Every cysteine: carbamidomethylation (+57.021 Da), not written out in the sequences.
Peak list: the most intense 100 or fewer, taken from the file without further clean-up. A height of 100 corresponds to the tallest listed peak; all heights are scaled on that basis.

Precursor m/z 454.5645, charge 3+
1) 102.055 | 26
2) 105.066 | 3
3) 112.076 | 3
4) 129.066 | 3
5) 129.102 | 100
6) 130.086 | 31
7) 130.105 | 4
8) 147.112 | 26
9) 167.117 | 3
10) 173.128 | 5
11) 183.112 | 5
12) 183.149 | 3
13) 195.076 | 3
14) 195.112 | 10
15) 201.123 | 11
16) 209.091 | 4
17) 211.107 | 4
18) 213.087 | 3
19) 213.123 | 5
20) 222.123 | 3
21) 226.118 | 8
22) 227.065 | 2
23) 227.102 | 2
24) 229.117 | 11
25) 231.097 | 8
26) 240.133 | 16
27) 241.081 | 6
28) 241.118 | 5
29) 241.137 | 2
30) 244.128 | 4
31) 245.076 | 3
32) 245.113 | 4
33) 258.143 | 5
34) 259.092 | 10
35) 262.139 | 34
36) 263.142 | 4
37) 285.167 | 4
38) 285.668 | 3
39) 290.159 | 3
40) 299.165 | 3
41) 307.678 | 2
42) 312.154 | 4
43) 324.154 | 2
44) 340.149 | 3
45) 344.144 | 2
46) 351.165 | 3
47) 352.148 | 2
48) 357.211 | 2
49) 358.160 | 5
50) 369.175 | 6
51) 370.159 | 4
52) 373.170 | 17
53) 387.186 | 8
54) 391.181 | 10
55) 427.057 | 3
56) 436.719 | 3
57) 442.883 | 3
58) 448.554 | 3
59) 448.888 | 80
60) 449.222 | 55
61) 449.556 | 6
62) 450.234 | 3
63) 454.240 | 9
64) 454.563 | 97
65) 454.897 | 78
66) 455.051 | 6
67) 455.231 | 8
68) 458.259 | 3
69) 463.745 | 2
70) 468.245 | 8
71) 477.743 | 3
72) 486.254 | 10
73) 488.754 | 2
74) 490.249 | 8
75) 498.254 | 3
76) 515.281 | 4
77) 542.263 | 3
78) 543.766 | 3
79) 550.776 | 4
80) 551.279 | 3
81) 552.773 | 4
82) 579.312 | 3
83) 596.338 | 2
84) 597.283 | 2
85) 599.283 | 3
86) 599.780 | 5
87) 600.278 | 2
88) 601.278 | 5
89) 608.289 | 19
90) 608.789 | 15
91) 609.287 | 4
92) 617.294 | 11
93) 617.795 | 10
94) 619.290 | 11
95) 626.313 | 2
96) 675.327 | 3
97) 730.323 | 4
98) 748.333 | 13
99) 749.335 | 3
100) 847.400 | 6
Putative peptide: KEEKVEEVEDK (confident, 99%)
Elemental formula: C57H96N14O24; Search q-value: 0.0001
Marked peaks: 129.102: y1-H2O; 454.563: precursor^3+; 448.888: precursor-NH3^3+; 454.897: precursor^3+ isotope; 449.222: precursor-NH3^3+ isotope; 262.139: y2; 130.086: y1-NH3; 147.112: y1; 102.055: Imm-E; 608.289: b10^2+; 373.170: y3-H2O; 240.133: b2-H2O; 608.789: b10^2+ isotope; 748.333: y6; 201.123: internal VE-CO; 617.294: y10^2+; 619.290: y5; 229.117: internal VE; 259.092: internal EE; 486.254: b8^2+; 617.795: y10^2+ isotope; 391.181: y3; 490.249: y4; 231.097: internal EE-CO; 387.186: b3; 455.231: precursor^3+ 2nd isotope; 449.556: precursor-NH3^3+ 2nd isotope; 847.400: y7; 241.081: internal EE-H2O; 369.175: b3-H2O; 358.160: internal VEE; 241.118: b2-NH3; 258.143: b2; 599.780: b10-NH3^2+; 601.278: y5-H2O; 245.113: y2-NH3; 730.323: y6-H2O; 515.281: b4; 550.776: b9^2+; 244.128: y2-H2O; 370.159: b3-NH3; 211.107: internal VE-H2O; 130.105: y1-H2O isotope; 552.773: y9^2+; 609.287: b10^2+ 2nd isotope; 263.142: y2 isotope; 340.149: internal VEE-H2O; 749.335: y6 isotope; 477.743: b8-NH3^2+; 436.719: b7^2+; 498.254: b4-NH3; 245.076: internal ED; 551.279: b9^2+ isotope; 299.165: b5-NH3^2+; 543.766: y9-H2O^2+; 599.283: b10-H2O^2+; 542.263: b9-NH3^2+; 600.278: b10-NH3^2+ isotope; 307.678: b5^2+; 596.338: b5-H2O; 227.065: internal ED-H2O; 344.144: internal VED; 357.211: internal EKV; 241.137: b2-H2O isotope

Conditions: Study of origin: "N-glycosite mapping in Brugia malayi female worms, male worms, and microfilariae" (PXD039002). Source organism: Brugia malayi. Experimental condition: material: whole worms; time: adult male; treatment: PNGase F deglycosylation in 18O water; extract: total tryptic peptides (no enrichment). Proteolytic enzyme: trypsin. What were the spectra measured on? Q Exactive.